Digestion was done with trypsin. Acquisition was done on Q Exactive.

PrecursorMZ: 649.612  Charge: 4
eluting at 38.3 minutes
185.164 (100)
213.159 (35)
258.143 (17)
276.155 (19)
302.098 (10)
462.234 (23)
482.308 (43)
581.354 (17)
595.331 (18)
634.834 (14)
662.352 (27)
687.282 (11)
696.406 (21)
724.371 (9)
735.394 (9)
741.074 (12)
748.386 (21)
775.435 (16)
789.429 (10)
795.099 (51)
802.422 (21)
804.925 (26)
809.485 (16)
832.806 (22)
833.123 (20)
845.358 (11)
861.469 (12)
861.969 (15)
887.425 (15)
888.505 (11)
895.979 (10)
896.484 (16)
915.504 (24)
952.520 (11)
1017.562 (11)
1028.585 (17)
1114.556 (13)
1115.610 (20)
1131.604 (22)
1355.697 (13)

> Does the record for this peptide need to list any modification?
None.

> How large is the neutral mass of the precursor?
2594.419 Da, where the mass equals 4 times (m/z − 1.00728).

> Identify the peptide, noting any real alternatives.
{"VLYLRPSANILSHNELISLWEK": 0.99}

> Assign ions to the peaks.
a2+ 185.164; b2+ 213.159; y2-H2O+ 258.143; y2+ 276.155; y3+ 462.234; y10++ 634.834; y5+ 662.352; y6+ 775.435; y20+++ 795.099; y8+ 1017.562; y9+ 1131.604; y11+ 1355.697
Probably co-isolated: DGEWLDVPPIR (2+, m/z 648.83): b3+ 302.098; y4+ 482.308; y6+ 696.406; y7+ 809.485